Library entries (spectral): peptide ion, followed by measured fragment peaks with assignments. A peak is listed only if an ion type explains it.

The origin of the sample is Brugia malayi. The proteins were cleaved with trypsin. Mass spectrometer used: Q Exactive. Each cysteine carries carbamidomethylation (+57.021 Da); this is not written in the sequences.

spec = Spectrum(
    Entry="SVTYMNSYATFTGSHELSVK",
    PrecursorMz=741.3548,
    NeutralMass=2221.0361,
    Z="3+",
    peakList={102.055: (4, "imm. E"), 104.053: (6, "imm. M"), 110.072: (17, "imm. H"), 120.081: (19, "imm. F"), 129.102: (8, "y1-H2O"), 130.086: (5, "y1-NH3"), 136.076: (48, "imm. Y"), 147.113: (11, "y1"), 159.113: (100, "a2"), 173.129: (3, "int(VT-CO)"), 187.108: (39, "b2"), 201.123: (5, "int(VT)"), 202.082: (6, "int(NS)"), 223.108: (4, "int(SY-CO)"), 225.098: (3, "int(SH)"), 235.108: (3, "int(YA)"), 237.123: (46, "int(TY-CO)"), 243.134: (5, "int(EL)"), 246.090: (9, "int(MN)"), 246.179: (2, "y2"), 247.107: (3, "int(TY-H2O)"), 249.122: (4, "int(TF)"), 251.102: (3, "int(SY)"), 265.118: (15, "int(TY)"), 270.144: (13, "b3-H2O"), 288.155: (18, "b3"), 315.111: (3, "int(MNS-H2O)"), 322.139: (4, "int(SYA)"), 333.122: (4, "int(MNS)"), 333.213: (4, "y3"), 347.135: (3, "int(NSY-H2O)"), 365.145: (5, "int(NSY)"), 383.166: (4, "int(TGSH)"), 433.207: (7, "b4-H2O"), 436.182: (3, "int(NSYA)"), 446.296: (4, "y4"), 451.219: (3, "b4"), 575.339: (4, "y5"), 679.318: (4, "y18 3+"), 735.347: (4, "precursor-H2O 3+"), 735.685: (11, "precursor-NH3 3+"), 763.873: (3, "y14 2+"), 764.379: (5, "y14 2+ iso1"), 799.427: (4, "y7"), 820.900: (11, "y15 2+"), 856.449: (9, "y8"), 886.421: (21, "y16 2+"), 957.495: (9, "y9"), 959.431: (3, "y17-NH3 2+"), 967.946: (11, "y17 2+"), 1018.472: (19, "y18 2+"), 1018.976: (46, "y18 2+ iso1"), 1104.564: (9, "y10"), 1205.609: (10, "y11"), 1259.636: (3, "y12-NH3"), 1276.644: (8, "y12"), 1439.729: (3, "y13")}
)
Probability: 99%

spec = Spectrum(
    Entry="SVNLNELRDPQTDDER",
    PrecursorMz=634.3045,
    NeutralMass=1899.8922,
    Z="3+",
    peakList={101.071: (3, "imm. Q"), 102.055: (5, "imm. E"), 112.087: (7, "imm. R-NH3"), 158.092: (5, "y1-NH3"), 159.112: (100, "a2"), 175.118: (26, "y1"), 185.091: (2, "int(DP-CO)"), 187.107: (33, "b2"), 200.139: (12, "int(NL-CO)"), 213.087: (4, "int(DP)"), 217.081: (2, "int(TD)"), 226.117: (6, "int(PQ)"), 228.134: (8, "int(NL)"), 244.092: (6, "int(NE)"), 272.134: (3, "int(RD)"), 286.149: (3, "y2-H2O"), 287.134: (3, "y2-NH3"), 301.150: (16, "b3"), 304.161: (55, "y2"), 357.176: (3, "int(LNE)"), 385.219: (3, "int(LRD)"), 414.233: (2, "b4"), 419.187: (11, "y3"), 430.690: (3, "y7 2+"), 471.215: (2, "int(NLNE)"), 534.212: (2, "y4"), 566.253: (5, "y9 2+"), 572.270: (3, "y14 3+"), 622.795: (17, "y10 2+"), 628.301: (6, "precursor-H2O 3+"), 687.313: (12, "y11 2+"), 735.329: (3, "y12-H2O 2+"), 744.337: (45, "y12 2+"), 792.367: (2, "y13-NH3 2+"), 800.879: (21, "y13 2+"), 842.356: (3, "y7-H2O"), 848.891: (3, "y14-H2O 2+"), 849.385: (12, "y14-NH3 2+"), 857.900: (61, "y14 2+"), 860.371: (25, "y7"), 863.887: (2, "b15 2+")}
)
Probability: 99%

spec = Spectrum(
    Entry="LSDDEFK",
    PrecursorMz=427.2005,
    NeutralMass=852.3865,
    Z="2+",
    peakList={101.108: (2, "imm. K"), 102.055: (7, "imm. E"), 120.081: (35, "imm. F"), 129.102: (38, "y1-H2O"), 130.087: (30, "y1-NH3"), 147.113: (40, "y1"), 173.129: (29, "a2"), 175.072: (8, "int(SD-CO)"), 185.056: (12, "int(SD-H2O)"), 201.124: (15, "b2"), 203.066: (29, "int(SD)"), 217.082: (5, "int(DE-CO)"), 231.061: (16, "int(DD)"), 245.077: (23, "int(DE)"), 249.124: (5, "int(EF-CO)"), 259.107: (3, "int(EF-H2O)"), 276.171: (6, "y2-H2O"), 277.119: (2, "int(EF)"), 294.181: (48, "y2"), 300.082: (3, "int(SDD-H2O)"), 318.093: (34, "int(SDD)"), 342.093: (3, "int(DDE-H2O)"), 360.104: (13, "int(DDE)"), 392.146: (2, "int(DEF)"), 405.214: (16, "y3-H2O"), 418.196: (2, "precursor-H2O 2+"), 423.224: (8, "y3"), 447.137: (12, "int(SDDE)"), 520.240: (1, "y4-H2O"), 538.252: (19, "y4"), 636.250: (2, "y5-NH3"), 653.278: (39, "y5"), 722.295: (6, "y6-H2O"), 740.310: (100, "y6")}
)
Probability: 99%

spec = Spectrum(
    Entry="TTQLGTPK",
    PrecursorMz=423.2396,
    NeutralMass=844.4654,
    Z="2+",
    peakList={101.071: (44, "imm. Q"), 129.102: (47, "y1-H2O"), 130.086: (100, "y1-NH3"), 131.082: (11, "int(GT-CO)"), 141.066: (11, "int(GT-H2O)"), 147.113: (53, "y1"), 159.077: (14, "int(GT)"), 175.108: (59, "a2"), 185.092: (21, "b2-H2O"), 199.108: (5, "int(TP)"), 203.103: (33, "b2"), 212.103: (9, "int(TQ-H2O)"), 226.155: (26, "y2-H2O"), 230.113: (13, "int(TQ)"), 244.165: (87, "y2"), 249.160: (11, "y5-H2O 2+"), 313.150: (14, "b3-H2O"), 313.187: (12, "y6-H2O 2+"), 345.214: (9, "y3"), 364.199: (8, "y7-NH3 2+"), 372.717: (6, "y7 2+"), 384.224: (23, "y4-H2O"), 400.219: (5, "int(TQLG)"), 402.235: (27, "y4"), 414.233: (10, "precursor-H2O 2+"), 497.311: (6, "y5-H2O"), 515.318: (34, "y5"), 625.365: (8, "y6-H2O"), 626.351: (16, "y6-NH3"), 643.376: (52, "y6"), 744.423: (11, "y7")}
)
Probability: 99%

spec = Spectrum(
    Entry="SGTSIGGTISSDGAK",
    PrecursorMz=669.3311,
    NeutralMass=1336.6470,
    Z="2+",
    peakList={117.066: (18, "a2"), 129.103: (41, "y1-H2O"), 145.061: (18, "b2"), 147.113: (32, "y1"), 198.087: (20, "int(GGT-H2O)"), 216.098: (14, "int(GGT)"), 228.098: (26, "b3-H2O"), 246.109: (16, "b3"), 275.172: (30, "y3"), 315.130: (46, "b4-H2O"), 333.138: (11, "b4"), 428.215: (23, "b5-H2O"), 564.262: (33, "y6"), 835.412: (18, "y9"), 892.438: (100, "y10")}
)
Probability: 99%